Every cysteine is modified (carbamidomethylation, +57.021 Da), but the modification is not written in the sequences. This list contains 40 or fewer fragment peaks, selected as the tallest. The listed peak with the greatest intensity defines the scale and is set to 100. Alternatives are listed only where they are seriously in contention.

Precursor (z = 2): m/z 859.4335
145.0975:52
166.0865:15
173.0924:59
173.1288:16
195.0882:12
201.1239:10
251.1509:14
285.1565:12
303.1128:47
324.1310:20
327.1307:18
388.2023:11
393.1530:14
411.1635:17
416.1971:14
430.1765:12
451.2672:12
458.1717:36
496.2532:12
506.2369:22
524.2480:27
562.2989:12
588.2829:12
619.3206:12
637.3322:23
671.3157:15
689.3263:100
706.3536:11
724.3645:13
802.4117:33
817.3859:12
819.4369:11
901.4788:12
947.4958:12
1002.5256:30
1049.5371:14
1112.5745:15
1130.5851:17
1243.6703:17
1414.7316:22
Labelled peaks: 166.0865 y_1 +F | 689.3263 y_6 | 802.4117 y_7 +I | 901.4788 y_8 +V | 1002.5256 y_9 +T | 1130.5851 y_10 +Q | 1243.6703 y_11 +L | 1414.7316 y_13 +GN | 173.0924 b_2 +TA | 588.2829 b_6 | 817.3859 b_8 +QT | 671.3157 y_6-H2O | 1112.5745 y_10-H2O | 458.1717 b_5-NH3 | 145.0975 a_2 | 173.1288 internal-TV-CO | 195.0882 internal-HG | 201.1239 internal-TV | 251.1509 internal-IH | 285.1565 internal-GNL | 303.1128 internal-MGN | 324.1310 internal-HGE | 411.1635 internal-HGES | 416.1971 internal-MGNL | 451.2672 internal-TVIH
Candidates, best first:
- TAMGNLQTVIHGESLF [secure]
Mods: none; Formula: C75H120N20O24S; Precursor error: +1.1 ppm; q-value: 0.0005; Taxon: Caenorhabditis elegans; Precursor neutral mass: 1716.852 Da; Order not shown by the fragments: T1-A2, G4-N5, H11-L15

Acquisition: Origin (species): Caenorhabditis elegans. The sample: strain: syp-4::ha(ie29); gfp::cosa-1(meIs8); genotype: HA-tagged SYP-4, GFP-tagged COSA-1; material: meiotic nuclei from germline; time: young adult (48 hours after L1); medium: peptone-enriched nematode growth medium with E. coli OP50; treatment: bait: anti-HA antibody (SYP-4::HA); extract: anti-HA immunoprecipitation, in-gel digestion. Proteins were digested with chymotrypsin.